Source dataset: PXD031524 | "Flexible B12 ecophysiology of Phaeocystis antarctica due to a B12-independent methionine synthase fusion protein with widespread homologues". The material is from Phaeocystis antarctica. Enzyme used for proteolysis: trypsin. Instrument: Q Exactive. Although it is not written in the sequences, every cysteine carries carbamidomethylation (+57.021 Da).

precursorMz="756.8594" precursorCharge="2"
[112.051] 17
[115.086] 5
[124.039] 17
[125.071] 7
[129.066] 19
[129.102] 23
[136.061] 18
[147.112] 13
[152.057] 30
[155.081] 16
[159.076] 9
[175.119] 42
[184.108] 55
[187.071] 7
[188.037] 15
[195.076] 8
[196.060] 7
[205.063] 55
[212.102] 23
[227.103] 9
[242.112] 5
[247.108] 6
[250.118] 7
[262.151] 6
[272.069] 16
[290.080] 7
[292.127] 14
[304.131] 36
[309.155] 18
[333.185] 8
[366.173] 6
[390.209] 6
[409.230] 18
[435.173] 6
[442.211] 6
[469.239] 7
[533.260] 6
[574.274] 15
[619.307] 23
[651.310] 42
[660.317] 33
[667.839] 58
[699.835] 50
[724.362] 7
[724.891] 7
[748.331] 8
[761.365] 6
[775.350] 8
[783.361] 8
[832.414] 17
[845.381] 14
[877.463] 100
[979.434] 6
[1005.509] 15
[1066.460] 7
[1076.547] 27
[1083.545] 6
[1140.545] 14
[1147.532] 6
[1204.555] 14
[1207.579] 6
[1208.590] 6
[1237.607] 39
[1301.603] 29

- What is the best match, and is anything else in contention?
  NPPGPEEM[Oxidation]QALASR - 99%

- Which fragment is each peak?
  667.84 -> y13-CH4SO++, 184.11 -> a2+, 699.84 -> y13++, 651.31 -> y12++, 175.12 -> y1+, 1237.61 -> y12-CH4SO+, 1301.60 -> y12+, 212.10 -> b2+, 619.31 -> y12-CH4SO++, 309.16 -> b3+, 574.27 -> y10++, 292.13 -> b3-NH3+, 1204.56 -> y11+, 748.33 -> precursor-NH3++, 333.19 -> y3+, 195.08 -> b2-NH3+, 262.15 -> y2+, 366.17 -> b4+, 1147.53 -> y10+, 1083.55 -> y10-CH4SO+
Further peaks fit a co-eluting peptide: GM[Oxidation]VMAQPGSINPHR [z=2] - 205.06 -> b2+, 304.13 -> b3+, 409.23 -> y3+, 435.17 -> b4+, 877.46 -> y8+